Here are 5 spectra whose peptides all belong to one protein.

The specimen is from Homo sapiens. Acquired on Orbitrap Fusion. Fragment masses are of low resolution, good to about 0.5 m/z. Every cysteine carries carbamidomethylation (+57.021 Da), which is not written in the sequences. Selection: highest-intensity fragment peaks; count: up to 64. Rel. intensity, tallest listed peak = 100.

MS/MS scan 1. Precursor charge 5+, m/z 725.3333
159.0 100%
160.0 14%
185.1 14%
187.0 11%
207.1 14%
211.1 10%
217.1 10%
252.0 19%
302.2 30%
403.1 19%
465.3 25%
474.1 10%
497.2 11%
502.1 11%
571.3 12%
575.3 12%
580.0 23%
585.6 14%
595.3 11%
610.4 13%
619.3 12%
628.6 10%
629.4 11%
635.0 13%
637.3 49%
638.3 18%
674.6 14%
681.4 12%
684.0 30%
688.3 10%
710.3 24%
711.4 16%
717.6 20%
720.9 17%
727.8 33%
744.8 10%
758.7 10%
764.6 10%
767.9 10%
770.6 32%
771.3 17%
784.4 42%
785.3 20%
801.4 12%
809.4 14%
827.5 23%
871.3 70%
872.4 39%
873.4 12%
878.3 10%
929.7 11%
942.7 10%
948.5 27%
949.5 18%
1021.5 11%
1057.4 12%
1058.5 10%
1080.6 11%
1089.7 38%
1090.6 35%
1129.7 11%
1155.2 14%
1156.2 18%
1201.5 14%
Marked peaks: 302.2 -> y2 +FK[Label:13C(6)15N(2)], 465.3 -> y3 +Y, 637.3 -> y5 +GD, 784.4 -> y6 +F, 871.3 -> y7 +S, 1057.4 -> y8 +W, 1201.5 -> y10 +GS, 252.0 -> b2 +HN, 595.3 -> b5 +DLD, 710.3 -> b6 +D, 809.4 -> b7 +V, 827.5 -> b14(2+), 684.0 -> b17(3+) +TFF, 1089.7 -> b18(2+) +E, 1155.2 -> b19(2+) +M, 770.6 -> b19(3+), 619.3 -> y5-18, 159.0 -> imm. W, 638.3 -> y5 isotope, 785.3 -> y6 isotope, 872.4 -> y7 isotope, 1058.5 -> y8 isotope
Suggested sequence: HNDLDDVGK[Label:13C(6)15N(2)]DVYHHTFFEMLGSWSFGDYFK[Label:13C(6)15N(2)] (99%)

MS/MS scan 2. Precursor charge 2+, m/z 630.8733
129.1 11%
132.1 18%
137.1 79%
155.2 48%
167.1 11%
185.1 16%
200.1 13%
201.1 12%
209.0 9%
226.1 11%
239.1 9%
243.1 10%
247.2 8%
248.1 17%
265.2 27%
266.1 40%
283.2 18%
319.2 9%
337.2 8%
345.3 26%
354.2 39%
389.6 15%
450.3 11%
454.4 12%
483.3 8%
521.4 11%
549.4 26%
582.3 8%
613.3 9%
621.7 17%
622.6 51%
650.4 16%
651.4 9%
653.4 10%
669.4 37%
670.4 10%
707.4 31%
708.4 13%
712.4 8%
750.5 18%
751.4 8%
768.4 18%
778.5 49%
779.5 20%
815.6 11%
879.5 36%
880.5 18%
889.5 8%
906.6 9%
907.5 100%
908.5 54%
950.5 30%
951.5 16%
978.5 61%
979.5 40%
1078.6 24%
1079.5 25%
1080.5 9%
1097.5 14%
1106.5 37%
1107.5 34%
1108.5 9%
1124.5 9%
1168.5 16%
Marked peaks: 155.2 -> y1 +K[Label:13C(6)15N(2)], 283.2 -> y2 +Q, 354.2 -> y3 +A, 483.3 -> y4 +E, 712.4 -> y7 +TGA, 450.3 -> b4, 549.4 -> b5 +V, 650.4 -> b6 +T, 707.4 -> b7 +G, 778.5 -> b8 +A, 907.5 -> b9 +E, 454.4 -> b9(2+), 978.5 -> b10 +A, 1106.5 -> b11 +Q, 137.1 -> y1-18, 265.2 -> y2-18, 266.1 -> y2-17, 337.2 -> y3-17, 889.5 -> b9-18, 521.4 -> a5, 750.5 -> a8, 950.5 -> a10, 621.7 -> prec-18(2+), 708.4 -> b7 isotope, 779.5 -> b8 isotope, 908.5 -> b9 isotope, 979.5 -> b10 isotope
Suggested sequence: R[Label:13C(6)15N(4)]IVAVTGAEAQK[Label:13C(6)15N(2)] (99%)

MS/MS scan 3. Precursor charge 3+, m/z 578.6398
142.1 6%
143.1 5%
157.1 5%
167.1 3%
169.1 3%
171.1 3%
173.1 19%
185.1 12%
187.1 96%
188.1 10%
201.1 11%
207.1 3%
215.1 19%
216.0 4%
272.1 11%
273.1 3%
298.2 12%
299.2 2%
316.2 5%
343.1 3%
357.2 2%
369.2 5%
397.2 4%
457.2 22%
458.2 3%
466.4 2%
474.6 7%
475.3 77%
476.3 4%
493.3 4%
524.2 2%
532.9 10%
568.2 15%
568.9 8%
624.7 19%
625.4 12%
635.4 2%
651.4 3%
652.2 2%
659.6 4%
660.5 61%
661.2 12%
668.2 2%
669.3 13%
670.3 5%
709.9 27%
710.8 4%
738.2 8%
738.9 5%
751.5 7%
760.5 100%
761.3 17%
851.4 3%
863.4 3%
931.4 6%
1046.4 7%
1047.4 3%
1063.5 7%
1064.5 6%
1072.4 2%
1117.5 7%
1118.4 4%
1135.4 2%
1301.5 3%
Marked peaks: 185.1 -> y1 +R[Label:13C(6)15N(4)], 343.1 -> y3 +TG, 457.2 -> y4 +N, 669.3 -> y6 +PD, 475.3 -> y9(2+) +GGR[Label:13C(6)15N(4)], 532.9 -> y10(2+) +D, 1135.4 -> y11 +A, 568.2 -> y11(2+), 624.7 -> y12(2+) +L, 660.5 -> y13(2+) +A, 709.9 -> y14(2+) +V, 760.5 -> y15(2+) +T, 215.1 -> b2 +TI, 316.2 -> b3 +T, 167.1 -> y1-18, 931.4 -> y9-18, 397.2 -> b4-18, 187.1 -> a2, 298.2 -> b3-18 or y8(3+), 458.2 -> y4 isotope
Suggested sequence: TITVALADGGR[Label:13C(6)15N(4)]PDNTGR[Label:13C(6)15N(4)] (99%)

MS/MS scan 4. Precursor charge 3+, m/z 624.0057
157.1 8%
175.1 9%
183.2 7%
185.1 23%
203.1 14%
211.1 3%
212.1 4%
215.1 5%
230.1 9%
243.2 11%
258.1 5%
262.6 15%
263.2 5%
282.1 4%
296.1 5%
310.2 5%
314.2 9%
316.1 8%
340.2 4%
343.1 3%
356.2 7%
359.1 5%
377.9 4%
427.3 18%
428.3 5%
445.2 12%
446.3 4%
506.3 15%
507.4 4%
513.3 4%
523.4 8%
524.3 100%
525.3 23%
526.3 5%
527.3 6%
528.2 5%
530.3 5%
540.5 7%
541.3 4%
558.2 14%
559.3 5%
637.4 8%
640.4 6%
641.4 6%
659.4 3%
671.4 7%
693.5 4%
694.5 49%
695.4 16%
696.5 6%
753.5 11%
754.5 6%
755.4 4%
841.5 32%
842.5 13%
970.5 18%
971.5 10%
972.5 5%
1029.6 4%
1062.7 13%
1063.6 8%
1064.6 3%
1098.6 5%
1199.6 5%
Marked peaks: 185.1 -> y1 +R[Label:13C(6)15N(4)], 314.2 -> y2 +E, 427.3 -> y3 +I, 524.3 -> y4 +P, 262.6 -> y4(2+), 637.4 -> y5 +I, 694.5 -> y6 +G, 841.5 -> y7 +F, 970.5 -> y8 +E, 1098.6 -> y9 +Q, 1199.6 -> y10 +T, 203.1 -> b2 +MA, 316.1 -> b3 +L, 445.2 -> b4 +E, 558.2 -> b5 +L, 671.4 -> b6 +L, 1029.6 -> b9 +TQE, 296.1 -> y2-18, 175.1 -> a2, 506.3 -> y4-18 or b9-18(2+), 428.3 -> y3 isotope, 446.3 -> b4 isotope, 525.3 -> y4 isotope, 559.3 -> b5 isotope, 695.4 -> y6 isotope, 842.5 -> y7 isotope, 971.5 -> y8 isotope
Suggested sequence: MALELLTQEFGIPIER[Label:13C(6)15N(4)] (99%)

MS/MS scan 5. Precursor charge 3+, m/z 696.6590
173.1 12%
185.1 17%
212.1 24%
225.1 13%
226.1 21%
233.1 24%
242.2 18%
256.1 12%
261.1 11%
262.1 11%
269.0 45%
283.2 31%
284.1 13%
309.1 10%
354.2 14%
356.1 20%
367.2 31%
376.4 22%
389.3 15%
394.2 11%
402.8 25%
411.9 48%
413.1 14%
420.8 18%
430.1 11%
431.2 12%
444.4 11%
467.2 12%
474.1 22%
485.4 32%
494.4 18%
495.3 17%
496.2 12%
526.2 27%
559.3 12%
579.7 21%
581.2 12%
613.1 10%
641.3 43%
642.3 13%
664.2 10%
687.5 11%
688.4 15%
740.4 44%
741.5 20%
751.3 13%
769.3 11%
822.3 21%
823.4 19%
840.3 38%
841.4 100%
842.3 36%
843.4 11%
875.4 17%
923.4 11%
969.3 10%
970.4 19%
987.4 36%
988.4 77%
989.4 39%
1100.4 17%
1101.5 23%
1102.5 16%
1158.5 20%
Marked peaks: 212.1 -> y2 +GK[Label:13C(6)15N(2)], 283.2 -> y3 +A, 526.2 -> y5 +NE, 641.3 -> y6 +D, 740.4 -> y7 +V, 841.4 -> y8 +T, 988.4 -> y9 +F, 1101.5 -> y10 +L, 269.0 -> b2 +MH, 356.1 -> b3 +S, 581.2 -> b5 +PQ, 769.3 -> b7 +TS, 840.3 -> b8 +A, 420.8 -> b8(2+), 987.4 -> b9 +M[Oxidation], 494.4 -> b9(2+), 1100.4 -> b10 +L, 394.2 -> y4-18, 664.2 -> b6-18, 751.3 -> b7-18, 822.3 -> b8-18, 969.3 -> b9-18, 642.3 -> y6 isotope, 741.5 -> y7 isotope, 842.3 -> y8 isotope, 989.4 -> y9 isotope, 1102.5 -> y10 isotope
Suggested sequence: MHSPQTSAM[Oxidation]LFTVDNEAGK[Label:13C(6)15N(2)] (99%)

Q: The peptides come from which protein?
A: Alanine--tRNA ligase, cytoplasmic (AARS1, P49588).

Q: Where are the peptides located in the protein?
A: HNDLDDVGKDVYHHTFFEMLGSWSFGDYFK (82-111), MALELLTQEFGIPIER (117-132), TITVALADGGRPDNTGR (304-320), RIVAVTGAEAQK (751-762), MHSPQTSAMLFTVDNEAGK (880-898).

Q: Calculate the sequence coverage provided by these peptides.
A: The covered part amounts to 94 of 968 residues (10%).